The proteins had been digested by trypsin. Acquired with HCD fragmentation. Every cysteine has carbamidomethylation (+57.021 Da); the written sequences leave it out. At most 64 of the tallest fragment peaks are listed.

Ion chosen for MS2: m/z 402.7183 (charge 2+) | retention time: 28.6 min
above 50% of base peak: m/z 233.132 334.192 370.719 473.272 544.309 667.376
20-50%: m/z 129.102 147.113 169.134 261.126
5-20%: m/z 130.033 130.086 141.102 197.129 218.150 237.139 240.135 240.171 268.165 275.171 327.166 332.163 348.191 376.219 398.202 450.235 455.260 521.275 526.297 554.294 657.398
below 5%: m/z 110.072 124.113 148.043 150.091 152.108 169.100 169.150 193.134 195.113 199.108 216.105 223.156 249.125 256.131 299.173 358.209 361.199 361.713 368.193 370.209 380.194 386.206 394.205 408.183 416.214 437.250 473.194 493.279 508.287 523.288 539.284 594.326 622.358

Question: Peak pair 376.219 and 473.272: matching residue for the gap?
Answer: Difference 97.053, in line with proline (P) (residue mass 97.053).

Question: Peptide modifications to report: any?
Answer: Yes: oxidation on M1.

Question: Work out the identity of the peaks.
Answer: y1-H2O (129.102); y1-NH3 (130.086); y1 (147.113); b2-CH4SO (197.129); PT internal (199.108); y2 (218.150); a2 (233.132); y5^2 (237.139); PTG internal (256.131); b2 (261.126); b3-CH4SO (268.165); y3 (275.171); APTG internal (327.166); b3 (332.163); y4-H2O (358.209); parent-CH4SO^2 (370.719); y4 (376.219); parent-NH3^2 (394.205); y5-H2O (455.260); y5 (473.272); b6-CH4SO (523.288); y6-H2O (526.297); y6 (544.309); b7-CH4SO (594.326); y7 (657.398)

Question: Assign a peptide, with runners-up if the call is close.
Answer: M(ox)IAPTGAK
Confidence: 99%
Competing matches: n/a

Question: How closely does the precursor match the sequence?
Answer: m/z calculated: 402.7178. Resulting error: +1.1 ppm.

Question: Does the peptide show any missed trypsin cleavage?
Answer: None.